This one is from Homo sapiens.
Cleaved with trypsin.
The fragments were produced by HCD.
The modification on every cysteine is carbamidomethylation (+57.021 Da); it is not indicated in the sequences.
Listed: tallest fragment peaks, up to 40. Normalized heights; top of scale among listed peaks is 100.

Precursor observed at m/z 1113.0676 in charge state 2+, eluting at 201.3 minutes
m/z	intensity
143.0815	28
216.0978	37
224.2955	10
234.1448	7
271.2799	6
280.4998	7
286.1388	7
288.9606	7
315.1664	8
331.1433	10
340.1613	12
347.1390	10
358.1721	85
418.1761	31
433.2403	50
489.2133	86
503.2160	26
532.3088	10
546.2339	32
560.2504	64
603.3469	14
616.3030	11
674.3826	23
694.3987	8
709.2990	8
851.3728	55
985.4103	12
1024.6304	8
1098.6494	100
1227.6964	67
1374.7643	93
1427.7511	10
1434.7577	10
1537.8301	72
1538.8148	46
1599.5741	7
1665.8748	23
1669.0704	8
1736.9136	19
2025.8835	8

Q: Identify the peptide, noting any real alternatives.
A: [Carbamyl]-VSQMAQYFEPLTLAAVGAASK, 0.99

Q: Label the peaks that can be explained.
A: 143.0815 b1 | 216.0978 internal-SQ | 234.1448 y2 | 331.1433 internal-QMA | 340.1613 b3-H2O | 347.1390 internal-SQM | 358.1721 b3 | 418.1761 internal-SQMA | 433.2403 y5 | 489.2133 b4 | 532.3088 y6 | 560.2504 b5 | 603.3469 y7 | 674.3826 y8 | 851.3728 b7 | 1098.6494 y12 | 1227.6964 y13 | 1374.7643 y14 | 1537.8301 y15 | 1665.8748 y16 | 1736.9136 y17